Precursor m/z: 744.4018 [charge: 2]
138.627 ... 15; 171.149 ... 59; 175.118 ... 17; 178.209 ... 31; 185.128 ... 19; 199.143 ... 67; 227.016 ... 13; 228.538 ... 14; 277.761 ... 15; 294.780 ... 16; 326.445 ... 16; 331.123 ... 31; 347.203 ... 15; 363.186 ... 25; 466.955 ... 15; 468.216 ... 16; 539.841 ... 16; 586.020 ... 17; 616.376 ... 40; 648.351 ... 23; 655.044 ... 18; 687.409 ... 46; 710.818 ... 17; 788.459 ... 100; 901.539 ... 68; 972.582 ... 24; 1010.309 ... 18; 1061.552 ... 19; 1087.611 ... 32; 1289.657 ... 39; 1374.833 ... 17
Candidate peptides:
* VVLDGQDLTALSEK (confidence 90%)
Modifications: none
Theoretical neutral mass: 1486.7879 Da
Bonds covered: 4 of 13
Precursor neutral mass: 1486.789 Da
Residues the ladder does not order: L3-D4, G5-L8, T9-L11, S12-K14
Explained peaks: 171.149: a2; 199.143: b2; 363.186: y3; 648.351: y6; 1061.552: y10; 1289.657: y12

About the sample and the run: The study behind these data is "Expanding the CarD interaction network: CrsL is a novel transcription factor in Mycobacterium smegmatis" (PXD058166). Sampled organism(s): Mycolicibacterium smegmatis. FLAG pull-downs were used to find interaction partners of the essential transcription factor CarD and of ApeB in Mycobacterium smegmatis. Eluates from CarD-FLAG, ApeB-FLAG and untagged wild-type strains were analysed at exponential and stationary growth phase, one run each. Recorded for this sample: material: cells; genotype: wild type (untagged); time: stationary phase (24 h); medium: Middlebrook 7H9 with 0.2% glycerol and 0.05% Tween 80; extract: anti-FLAG immunoprecipitation eluate. The protein sample was treated with trypsin for digestion. The measurements used Orbitrap Fusion Lumos as the mass spectrometer and HCD for fragmentation.